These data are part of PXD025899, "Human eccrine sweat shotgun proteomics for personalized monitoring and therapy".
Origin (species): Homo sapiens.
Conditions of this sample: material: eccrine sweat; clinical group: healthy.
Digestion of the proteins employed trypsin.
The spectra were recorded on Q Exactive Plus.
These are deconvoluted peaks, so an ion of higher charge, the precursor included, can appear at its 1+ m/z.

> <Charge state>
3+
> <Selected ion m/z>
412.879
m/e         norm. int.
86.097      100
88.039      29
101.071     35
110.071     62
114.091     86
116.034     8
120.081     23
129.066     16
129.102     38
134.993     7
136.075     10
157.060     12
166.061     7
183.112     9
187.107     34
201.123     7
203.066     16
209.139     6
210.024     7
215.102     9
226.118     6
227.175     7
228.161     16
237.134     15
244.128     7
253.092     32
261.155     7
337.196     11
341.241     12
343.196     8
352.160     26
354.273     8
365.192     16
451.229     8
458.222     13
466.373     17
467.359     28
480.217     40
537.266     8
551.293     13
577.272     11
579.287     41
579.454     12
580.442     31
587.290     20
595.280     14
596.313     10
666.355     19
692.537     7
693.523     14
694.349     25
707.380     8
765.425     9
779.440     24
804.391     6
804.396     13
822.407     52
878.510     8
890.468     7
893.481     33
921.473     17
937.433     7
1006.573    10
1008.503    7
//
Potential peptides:
1) DLSATGLQMSTL (45%)
2) SVDLQTFPSSR (5%)
The fragments do not clearly separate these candidates.
Neutral mass: 1235.615 Da
Matched peaks (best match): 86.097 is immonium L/I, 88.039 is a1, 101.071 is immonium Q, 114.091 is y1-H2O, 201.123 is a2, 451.229 is y4, 579.287 is y5, 921.473 is y9, 1008.503 is y10